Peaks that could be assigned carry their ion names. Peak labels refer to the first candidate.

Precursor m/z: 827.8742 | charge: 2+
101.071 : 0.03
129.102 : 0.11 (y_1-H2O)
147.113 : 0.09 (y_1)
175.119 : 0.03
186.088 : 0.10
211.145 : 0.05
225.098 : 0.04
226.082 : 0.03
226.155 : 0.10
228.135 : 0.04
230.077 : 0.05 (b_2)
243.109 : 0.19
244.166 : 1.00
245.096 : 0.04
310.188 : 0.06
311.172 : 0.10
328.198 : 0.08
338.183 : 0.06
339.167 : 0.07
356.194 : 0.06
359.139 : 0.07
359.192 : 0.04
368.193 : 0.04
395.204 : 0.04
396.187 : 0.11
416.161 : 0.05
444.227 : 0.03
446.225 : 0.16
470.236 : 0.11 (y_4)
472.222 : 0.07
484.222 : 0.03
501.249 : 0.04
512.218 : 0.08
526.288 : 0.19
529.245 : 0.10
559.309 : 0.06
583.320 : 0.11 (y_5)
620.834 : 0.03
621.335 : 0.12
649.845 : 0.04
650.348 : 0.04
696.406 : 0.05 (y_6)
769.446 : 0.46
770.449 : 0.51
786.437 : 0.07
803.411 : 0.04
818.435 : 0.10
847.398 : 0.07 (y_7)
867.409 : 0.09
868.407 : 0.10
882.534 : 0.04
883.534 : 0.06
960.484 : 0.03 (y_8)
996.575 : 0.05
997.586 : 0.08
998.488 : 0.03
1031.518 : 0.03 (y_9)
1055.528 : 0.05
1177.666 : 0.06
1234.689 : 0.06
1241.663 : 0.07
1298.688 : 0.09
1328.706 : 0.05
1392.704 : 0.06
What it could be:
1. DNSGSYALC[Trioxidation]LLHEGK - 40%
2. none of these - 60%

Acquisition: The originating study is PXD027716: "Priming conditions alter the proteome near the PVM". Sample: Mus musculus. Experimental condition: strain: T. gondii ME49 expressing GFP and luciferase; material: bone marrow-derived dendritic cells; treatment: Toxoplasma gondii infection; time: 2 h post-infection. The digest was prepared with trypsin. Note that the data were acquired on Q Exactive HF with HCD fragmentation.